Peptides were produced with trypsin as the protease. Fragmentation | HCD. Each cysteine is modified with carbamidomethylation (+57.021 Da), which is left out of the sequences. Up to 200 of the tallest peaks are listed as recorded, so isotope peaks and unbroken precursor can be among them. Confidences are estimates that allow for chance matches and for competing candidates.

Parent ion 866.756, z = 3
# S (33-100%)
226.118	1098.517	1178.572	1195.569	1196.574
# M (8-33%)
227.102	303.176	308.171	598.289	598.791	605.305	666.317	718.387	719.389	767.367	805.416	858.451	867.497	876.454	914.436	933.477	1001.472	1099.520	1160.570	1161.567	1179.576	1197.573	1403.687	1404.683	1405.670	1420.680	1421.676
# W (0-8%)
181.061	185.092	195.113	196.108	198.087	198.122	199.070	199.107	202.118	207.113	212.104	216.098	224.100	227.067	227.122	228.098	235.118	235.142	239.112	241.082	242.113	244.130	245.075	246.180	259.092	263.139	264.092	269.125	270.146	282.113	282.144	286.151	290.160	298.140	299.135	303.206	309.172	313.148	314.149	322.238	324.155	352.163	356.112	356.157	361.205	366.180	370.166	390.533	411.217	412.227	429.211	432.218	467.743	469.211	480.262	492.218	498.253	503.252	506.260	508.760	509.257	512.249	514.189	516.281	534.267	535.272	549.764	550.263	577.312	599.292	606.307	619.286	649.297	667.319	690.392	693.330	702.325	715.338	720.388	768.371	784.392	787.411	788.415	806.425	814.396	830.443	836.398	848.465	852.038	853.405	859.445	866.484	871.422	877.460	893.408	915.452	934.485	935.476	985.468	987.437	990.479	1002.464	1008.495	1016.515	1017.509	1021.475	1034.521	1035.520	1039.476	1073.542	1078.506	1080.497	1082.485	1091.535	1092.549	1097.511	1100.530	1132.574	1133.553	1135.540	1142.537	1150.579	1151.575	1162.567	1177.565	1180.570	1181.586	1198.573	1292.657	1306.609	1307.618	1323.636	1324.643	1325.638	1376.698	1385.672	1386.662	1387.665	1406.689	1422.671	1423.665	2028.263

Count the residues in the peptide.
Peptide length = 25 residues.

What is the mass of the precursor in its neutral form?
2597.246 Da, obtained as 3 × (m/z − 1.00728).

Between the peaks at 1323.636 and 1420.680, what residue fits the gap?
Subtraction gives 97.044, which matches the residue mass of proline (P) (97.053).

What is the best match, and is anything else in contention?
1. LGHPEALSAGTGSPQPPSFTYAQ(+0.98)QR (prob. 0.95)

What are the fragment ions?
1195.569 y10 | 1196.574 y10 iso1 | 1098.517 y9 | 1178.572 b13 | 226.118 int. PQ | 598.289 y10(2+) | 718.387 b7 | 1197.573 y10 iso2 | 1099.520 y9 iso1 | 1404.683 b15 iso1 | 1160.570 b13-H2O | 308.171 b3 | 1403.687 b15 | 1179.576 b13 iso1 | 1421.676 y12 iso1 | 598.791 y10(2+) iso1 | 1001.472 y8 | 767.367 y6 | 1161.567 b13-H2O iso1 | 933.477 b10 | 805.416 b8 | 605.305 b6 | 303.176 y2 | 1420.680 y12 | 227.102 int. PE | 914.436 y7 | 858.451 b9-H2O | 666.317 y5 | 719.389 b7 iso1 | 876.454 b9 | 1034.521 b11 | 1422.671 y12 iso2 | 503.252 y4 | 298.140 int. PEA | 1100.530 y9 iso2 | 1091.535 b12 | 1180.570 b13 iso2 | 198.122 int. PQ-CO | 768.371 y6 iso1 | 787.411 b8-H2O | 185.092 int. SP | 599.292 y10(2+) iso2 | 1306.609 y11-NH3 | 199.107 int. PE-CO | 282.144 int. PPS | 1385.672 b15-H2O | 1150.579 a13 | 1324.643 y11 iso1 | 534.267 b5 | 1323.636 y11 | 690.392 a7 | 1035.520 b11 iso1 | 1198.573 y10 iso3 | 1073.542 b12-H2O | 934.485 b10 iso1 | 877.460 b9 iso1 | 309.172 b3 iso1 | 606.307 b6 iso1 | 667.319 y5 iso1 | 806.425 b8 iso1 | 1016.515 b11-H2O | 549.764 y9(2+) | 227.122 int. PQ iso1 | 432.218 y3 | 313.148 int. SPQ | 788.415 b8-H2O iso1 | 720.388 b7 iso2 | 429.211 int. PPSF | 195.113 int. PP | 550.263 y9(2+) iso1 | 1177.565 y10-H2O | 1080.497 y9-H2O | 1017.509 b11-H2O iso1 | 1097.511 y21(2+) | 848.465 a9 | 1423.665 y12 iso3 | 1162.567 b13-H2O iso2 | 1325.638 y11 iso2 | 1307.618 y11-NH3 iso1 | 1151.575 a13 iso1 | 235.118 int. HP | 508.760 b11-H2O(2+) | 224.100 int. GSP-H2O | 649.297 y5-NH3 | 498.253 int. PEALS | 290.160 b3-H2O | 702.325 y12-NH3(2+) | 286.151 y2-NH3 | 535.272 b5 iso1 | 242.113 int. GSP | 198.087 int. SAG-H2O | 509.257 b11-H2O(2+) iso1 | 216.098 int. SAG

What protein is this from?
Zyxin (ZYX, Q15942), residues 296 to 320.

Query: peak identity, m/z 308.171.
The peak at m/z 308.171 comes from b3, that is, the first 3 residues (LGH), charge 1+.